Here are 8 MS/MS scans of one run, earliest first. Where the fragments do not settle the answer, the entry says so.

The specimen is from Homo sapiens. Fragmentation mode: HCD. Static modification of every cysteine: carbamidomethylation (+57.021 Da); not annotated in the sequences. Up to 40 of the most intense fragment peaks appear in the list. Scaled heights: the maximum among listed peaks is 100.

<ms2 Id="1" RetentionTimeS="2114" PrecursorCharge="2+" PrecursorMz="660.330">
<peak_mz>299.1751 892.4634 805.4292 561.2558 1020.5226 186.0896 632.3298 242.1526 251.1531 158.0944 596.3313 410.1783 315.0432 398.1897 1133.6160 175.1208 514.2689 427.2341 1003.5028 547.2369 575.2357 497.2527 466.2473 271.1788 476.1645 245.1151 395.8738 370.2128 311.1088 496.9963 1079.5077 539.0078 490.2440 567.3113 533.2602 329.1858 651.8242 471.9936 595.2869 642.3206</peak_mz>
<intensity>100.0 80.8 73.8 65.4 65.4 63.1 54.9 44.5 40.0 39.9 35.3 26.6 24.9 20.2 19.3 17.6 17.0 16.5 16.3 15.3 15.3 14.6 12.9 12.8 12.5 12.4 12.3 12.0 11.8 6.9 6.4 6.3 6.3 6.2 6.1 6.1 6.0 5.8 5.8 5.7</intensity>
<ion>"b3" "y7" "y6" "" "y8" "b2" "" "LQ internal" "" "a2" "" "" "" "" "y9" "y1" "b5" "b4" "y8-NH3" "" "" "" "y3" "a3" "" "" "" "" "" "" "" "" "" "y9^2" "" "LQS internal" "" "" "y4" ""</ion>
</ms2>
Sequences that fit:
1. NALQSPIEYQR isolated at M+1 (90%)
Neutral mass: 1318.645 Da (M+1 peak)

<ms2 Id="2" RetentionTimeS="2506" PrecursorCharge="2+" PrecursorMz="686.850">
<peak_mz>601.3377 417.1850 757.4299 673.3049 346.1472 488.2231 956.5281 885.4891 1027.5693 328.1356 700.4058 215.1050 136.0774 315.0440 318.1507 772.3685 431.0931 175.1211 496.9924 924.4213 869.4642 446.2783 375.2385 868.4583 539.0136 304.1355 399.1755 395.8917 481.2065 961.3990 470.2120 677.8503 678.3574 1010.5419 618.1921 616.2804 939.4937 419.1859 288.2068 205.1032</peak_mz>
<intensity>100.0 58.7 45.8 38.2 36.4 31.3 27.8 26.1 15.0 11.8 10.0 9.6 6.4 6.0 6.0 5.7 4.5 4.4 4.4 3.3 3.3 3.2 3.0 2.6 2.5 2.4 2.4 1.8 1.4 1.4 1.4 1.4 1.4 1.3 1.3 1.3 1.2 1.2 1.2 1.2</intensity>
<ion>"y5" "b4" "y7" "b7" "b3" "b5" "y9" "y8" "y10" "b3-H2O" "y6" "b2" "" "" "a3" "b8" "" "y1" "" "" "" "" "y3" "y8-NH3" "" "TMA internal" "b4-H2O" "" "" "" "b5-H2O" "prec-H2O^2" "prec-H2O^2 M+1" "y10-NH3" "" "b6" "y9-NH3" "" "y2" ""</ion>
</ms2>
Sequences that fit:
1. (ac)-ATMAAQGVPESLR (99%)
Source protein: Rho guanine nucleotide exchange factor 25 (ARHGEF25, Q86VW2); Taxon: Homo sapiens; Neutral mass: 1371.685 Da

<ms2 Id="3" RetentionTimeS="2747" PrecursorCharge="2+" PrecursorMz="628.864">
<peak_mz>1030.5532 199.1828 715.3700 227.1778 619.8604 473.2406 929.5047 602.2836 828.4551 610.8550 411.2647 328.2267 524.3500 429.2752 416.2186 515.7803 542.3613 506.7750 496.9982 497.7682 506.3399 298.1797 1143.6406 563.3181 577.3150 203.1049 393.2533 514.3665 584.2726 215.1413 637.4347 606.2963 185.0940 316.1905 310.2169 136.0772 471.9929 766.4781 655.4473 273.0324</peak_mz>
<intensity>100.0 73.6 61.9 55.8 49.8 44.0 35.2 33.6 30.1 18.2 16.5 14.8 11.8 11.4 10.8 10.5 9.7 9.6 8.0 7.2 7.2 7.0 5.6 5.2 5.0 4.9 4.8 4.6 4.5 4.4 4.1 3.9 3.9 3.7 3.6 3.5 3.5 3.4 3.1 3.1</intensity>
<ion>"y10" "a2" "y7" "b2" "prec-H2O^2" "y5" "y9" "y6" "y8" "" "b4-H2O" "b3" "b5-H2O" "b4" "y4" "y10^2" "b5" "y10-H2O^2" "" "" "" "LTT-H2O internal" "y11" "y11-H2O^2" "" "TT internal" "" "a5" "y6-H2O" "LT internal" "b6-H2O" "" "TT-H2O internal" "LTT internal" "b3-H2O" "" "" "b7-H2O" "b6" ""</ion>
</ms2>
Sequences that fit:
1. LLTTLLEGPGDK (99%)
Source protein: Rho guanine nucleotide exchange factor 25 (ARHGEF25, Q86VW2); Taxon: Homo sapiens; Neutral mass: 1255.713 Da

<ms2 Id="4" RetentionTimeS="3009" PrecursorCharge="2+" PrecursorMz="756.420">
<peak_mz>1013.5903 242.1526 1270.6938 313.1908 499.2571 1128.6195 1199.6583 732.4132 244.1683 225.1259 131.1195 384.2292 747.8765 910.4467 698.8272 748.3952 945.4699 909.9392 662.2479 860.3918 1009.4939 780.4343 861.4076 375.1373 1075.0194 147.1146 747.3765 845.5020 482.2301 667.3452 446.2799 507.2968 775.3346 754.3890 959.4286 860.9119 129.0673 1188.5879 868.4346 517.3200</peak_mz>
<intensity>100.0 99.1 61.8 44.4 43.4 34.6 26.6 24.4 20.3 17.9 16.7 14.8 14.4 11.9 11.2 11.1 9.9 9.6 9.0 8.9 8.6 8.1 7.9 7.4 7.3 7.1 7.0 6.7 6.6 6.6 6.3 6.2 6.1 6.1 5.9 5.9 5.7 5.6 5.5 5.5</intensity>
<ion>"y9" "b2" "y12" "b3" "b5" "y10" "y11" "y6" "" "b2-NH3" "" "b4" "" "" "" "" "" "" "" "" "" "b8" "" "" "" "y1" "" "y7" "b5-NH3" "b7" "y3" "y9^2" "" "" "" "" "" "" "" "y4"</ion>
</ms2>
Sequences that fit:
1. LQAADPAISQAWIK (99%)
Source protein: Rho guanine nucleotide exchange factor 25 (ARHGEF25, Q86VW2); Taxon: Homo sapiens; Neutral mass: 1510.825 Da

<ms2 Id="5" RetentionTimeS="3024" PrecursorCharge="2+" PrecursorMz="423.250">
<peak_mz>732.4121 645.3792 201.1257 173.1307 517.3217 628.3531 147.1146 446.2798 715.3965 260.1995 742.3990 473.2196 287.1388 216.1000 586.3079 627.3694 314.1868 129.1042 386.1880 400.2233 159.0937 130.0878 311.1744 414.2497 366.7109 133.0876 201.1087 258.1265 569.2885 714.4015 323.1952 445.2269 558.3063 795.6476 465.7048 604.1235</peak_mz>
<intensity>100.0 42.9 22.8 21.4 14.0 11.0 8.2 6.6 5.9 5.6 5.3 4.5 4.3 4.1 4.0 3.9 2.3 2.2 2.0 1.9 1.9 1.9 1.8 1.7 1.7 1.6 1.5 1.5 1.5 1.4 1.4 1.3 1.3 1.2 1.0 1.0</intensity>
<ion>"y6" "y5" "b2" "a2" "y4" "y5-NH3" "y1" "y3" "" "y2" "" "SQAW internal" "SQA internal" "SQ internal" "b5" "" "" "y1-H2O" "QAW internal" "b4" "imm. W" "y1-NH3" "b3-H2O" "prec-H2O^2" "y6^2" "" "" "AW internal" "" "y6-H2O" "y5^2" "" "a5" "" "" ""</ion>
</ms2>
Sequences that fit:
1. ISQAWIK (99%)
Source protein: Rho guanine nucleotide exchange factor 25 (ARHGEF25, Q86VW2); Taxon: Homo sapiens; Neutral mass: 844.485 Da

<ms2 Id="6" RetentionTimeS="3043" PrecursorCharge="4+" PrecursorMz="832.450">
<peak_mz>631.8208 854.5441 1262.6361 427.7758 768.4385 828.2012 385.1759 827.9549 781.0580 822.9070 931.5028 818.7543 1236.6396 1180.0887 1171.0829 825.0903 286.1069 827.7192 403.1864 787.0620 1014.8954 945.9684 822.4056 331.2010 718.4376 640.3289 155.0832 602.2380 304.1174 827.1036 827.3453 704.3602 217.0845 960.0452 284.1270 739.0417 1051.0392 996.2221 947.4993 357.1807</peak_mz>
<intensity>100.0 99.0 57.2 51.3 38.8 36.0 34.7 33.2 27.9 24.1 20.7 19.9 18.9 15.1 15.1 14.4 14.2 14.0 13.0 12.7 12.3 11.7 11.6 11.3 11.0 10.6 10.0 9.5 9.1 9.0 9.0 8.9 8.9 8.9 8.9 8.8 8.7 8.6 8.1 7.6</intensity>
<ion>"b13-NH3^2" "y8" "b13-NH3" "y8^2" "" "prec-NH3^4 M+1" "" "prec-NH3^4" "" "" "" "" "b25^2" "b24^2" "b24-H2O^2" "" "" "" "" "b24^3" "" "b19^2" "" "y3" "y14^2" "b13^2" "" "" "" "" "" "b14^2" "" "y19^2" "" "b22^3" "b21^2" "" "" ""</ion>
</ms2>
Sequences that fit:
1. VGSPGRIQLGDQAQGSTHTPINGSLPSLLLSPK isolated at M+1 (80%)
2. anything else (20%)
Neutral mass: 3325.771 Da (M+1 peak)

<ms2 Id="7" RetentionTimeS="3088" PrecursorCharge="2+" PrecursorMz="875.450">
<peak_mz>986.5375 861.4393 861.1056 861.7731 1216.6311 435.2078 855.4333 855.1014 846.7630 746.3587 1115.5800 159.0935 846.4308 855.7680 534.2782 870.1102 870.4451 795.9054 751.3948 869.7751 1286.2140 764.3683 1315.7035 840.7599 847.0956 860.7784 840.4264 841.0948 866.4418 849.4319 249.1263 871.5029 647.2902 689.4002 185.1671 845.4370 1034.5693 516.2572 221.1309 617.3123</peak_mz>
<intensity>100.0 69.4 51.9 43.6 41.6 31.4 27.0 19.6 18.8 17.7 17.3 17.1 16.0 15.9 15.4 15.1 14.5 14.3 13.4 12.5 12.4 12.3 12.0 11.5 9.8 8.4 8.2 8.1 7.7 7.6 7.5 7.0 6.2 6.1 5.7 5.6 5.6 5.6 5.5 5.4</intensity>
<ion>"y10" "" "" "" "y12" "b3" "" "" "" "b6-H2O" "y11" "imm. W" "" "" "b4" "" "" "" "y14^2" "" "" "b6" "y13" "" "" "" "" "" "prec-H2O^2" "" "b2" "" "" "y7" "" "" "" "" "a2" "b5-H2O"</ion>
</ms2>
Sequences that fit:
1. TFWVTEPEAGGLLSSR (90%)
Source protein: Rho guanine nucleotide exchange factor 25 (ARHGEF25, Q86VW2); Taxon: Homo sapiens; Neutral mass: 1748.885 Da

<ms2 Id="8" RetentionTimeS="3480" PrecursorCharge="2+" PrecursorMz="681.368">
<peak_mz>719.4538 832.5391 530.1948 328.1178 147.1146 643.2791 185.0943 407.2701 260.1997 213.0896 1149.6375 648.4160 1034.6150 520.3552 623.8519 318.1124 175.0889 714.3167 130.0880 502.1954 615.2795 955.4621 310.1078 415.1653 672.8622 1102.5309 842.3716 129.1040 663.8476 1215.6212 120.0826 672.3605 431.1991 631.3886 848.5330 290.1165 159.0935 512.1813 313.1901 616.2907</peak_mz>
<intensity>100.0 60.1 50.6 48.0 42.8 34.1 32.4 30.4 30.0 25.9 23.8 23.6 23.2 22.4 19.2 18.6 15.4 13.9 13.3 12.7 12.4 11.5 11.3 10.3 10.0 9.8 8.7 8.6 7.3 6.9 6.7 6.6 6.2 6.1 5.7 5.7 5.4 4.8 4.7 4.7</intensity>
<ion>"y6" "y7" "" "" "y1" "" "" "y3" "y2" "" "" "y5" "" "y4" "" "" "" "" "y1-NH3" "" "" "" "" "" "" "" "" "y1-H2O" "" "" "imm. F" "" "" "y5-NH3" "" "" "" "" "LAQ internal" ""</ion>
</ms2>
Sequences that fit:
1. EQ(deam)DRLAQLFIK (35%)
2. EQDRLAQLFIK isolated at M+1 (25%)
3. EQDR(cit)LAQLFIK (25%)
Source protein: Kalirin (KALRN, O60229); Taxon: Homo sapiens; Neutral mass: 1360.721 Da